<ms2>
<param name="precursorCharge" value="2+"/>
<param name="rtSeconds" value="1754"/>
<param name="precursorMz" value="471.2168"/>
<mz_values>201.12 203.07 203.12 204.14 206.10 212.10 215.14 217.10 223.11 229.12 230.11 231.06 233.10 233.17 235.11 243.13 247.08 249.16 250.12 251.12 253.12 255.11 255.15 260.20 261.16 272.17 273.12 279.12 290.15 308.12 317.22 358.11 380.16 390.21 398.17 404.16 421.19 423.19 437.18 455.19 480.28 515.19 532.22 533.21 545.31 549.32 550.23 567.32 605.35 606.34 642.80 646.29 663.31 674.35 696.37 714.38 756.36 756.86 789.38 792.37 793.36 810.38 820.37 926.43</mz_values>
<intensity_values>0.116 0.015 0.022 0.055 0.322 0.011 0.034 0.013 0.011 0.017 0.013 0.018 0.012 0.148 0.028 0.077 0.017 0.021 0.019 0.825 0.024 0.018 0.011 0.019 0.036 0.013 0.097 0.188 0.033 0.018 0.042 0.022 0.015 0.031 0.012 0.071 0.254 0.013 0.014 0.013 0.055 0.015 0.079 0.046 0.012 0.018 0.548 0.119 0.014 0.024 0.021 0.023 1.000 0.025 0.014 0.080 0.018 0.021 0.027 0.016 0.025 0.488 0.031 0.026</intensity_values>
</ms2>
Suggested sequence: MFIEMDR - 99%
Modifications: none; Formula: C40H64N10O12S2; Precursor error: +4.7 ppm; Matched intensity: 74%; Neutral mass: 940.419 Da; Order not fixed by the main ion series: D6-R7
Interpreted peaks: y5 (663.31), a2 (251.12), y4 (550.23), y6 (810.38), y3 (421.19), b2 (279.12), FI-CO internal (233.17), y2-NH3 (273.12), y4-H2O (532.22), IE internal (243.13), y3-NH3 (404.16), y4-NH3 (533.21), FI internal (261.16), IE-CO internal (215.14), y2 (290.15), FIE internal (390.21), y6-NH3 (793.36), y5-NH3 (646.29), MD internal (247.08), y6-H2O (792.37)

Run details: The sample is from Galleria mellonella. Conditions of this sample: material: saliva; time: larva; medium: beeswax. Digestion of the proteins employed trypsin. Spectra from Q Exactive HF.